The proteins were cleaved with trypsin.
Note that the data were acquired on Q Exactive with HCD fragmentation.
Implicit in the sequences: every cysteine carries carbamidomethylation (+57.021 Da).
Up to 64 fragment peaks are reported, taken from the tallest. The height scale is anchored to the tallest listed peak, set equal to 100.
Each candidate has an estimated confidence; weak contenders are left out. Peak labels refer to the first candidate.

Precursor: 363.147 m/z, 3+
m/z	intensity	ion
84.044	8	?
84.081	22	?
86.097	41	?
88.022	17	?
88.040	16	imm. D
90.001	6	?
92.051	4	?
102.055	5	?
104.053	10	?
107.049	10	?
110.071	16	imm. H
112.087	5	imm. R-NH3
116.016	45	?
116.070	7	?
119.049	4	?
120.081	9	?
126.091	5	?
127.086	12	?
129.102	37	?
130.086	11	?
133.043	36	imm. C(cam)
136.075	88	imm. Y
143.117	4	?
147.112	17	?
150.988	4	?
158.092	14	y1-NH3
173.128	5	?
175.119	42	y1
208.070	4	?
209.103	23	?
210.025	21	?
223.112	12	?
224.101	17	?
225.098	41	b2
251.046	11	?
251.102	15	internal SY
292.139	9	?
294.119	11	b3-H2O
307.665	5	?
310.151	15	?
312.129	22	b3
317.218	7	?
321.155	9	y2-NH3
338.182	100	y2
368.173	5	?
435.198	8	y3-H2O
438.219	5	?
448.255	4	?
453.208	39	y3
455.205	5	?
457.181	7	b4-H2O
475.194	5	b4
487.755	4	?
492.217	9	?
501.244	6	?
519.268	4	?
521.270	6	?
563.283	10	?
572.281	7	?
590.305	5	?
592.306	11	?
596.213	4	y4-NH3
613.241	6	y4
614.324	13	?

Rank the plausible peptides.
SHSYCDYR
Est. probability: 99%

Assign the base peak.
m/z 338.182 represents y2, namely the last 2 residues (YR), charge 1+.

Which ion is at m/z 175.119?
For m/z 175.119, the assignment is y1: the last residue (R), charge 1+.

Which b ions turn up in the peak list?
b2, b3 and b4.

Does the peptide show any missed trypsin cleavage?
No missed sites.